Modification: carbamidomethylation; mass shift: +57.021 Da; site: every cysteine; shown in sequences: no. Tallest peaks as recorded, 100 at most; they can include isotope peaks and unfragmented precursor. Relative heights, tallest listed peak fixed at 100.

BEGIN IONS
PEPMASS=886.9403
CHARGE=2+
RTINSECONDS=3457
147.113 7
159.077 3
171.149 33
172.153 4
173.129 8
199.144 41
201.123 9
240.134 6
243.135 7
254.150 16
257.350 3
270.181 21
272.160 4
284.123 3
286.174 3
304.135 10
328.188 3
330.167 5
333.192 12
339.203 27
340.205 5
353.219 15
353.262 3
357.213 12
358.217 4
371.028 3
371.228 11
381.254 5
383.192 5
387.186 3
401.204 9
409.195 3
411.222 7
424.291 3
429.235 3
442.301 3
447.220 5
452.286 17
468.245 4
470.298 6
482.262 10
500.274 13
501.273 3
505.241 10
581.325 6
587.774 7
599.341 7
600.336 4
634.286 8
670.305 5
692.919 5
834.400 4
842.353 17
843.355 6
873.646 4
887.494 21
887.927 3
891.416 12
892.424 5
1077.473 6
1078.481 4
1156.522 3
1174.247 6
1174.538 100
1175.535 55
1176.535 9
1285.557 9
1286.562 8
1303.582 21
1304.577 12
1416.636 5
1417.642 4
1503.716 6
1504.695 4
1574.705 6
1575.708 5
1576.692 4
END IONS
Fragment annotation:
147.113	y1
333.192	y2
505.241	y4
634.286	y5
834.400	y7
891.416	y8
1174.538	y11
587.774	y11²⁺
1303.582	y12
199.144	b2
270.181	b3
357.213	b4
470.298	b5
599.341	b6
1156.522	y11-H2O
339.203	b4-H2O
452.286	b5-H2O
581.325	b6-H2O
171.149	a2
442.301	a5
159.077	internal-AS
173.129	internal-SI-CO
201.123	internal-SI
243.135	internal-IE
254.150	internal-ASI-H2O
272.160	internal-ASI
284.123	internal-EPG
330.167	internal-SIE
371.228	internal-VASI
387.186	internal-EGSL
401.204	internal-ASIE
172.153	a2 iso1
340.205	b4-H2O iso1
358.217	b4 iso1
892.424	y8 iso1
1175.535	y11 iso1
1176.535	y11 iso2
1304.577	y12 iso1
Rank 1: VVASIEPGEGSLEGDWK, 99%
Molecular formula: C78H121N19O28
Calculated monoisotopic mass: 1771.8628 Da
Backbone bonds with an ion: 11 of 16
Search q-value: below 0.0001
Protein's organism: Bos taurus

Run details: organism=Bos taurus. The digesting enzyme was trypsin. Acquisition details: instrument Q Exactive HF, fragmentation HCD.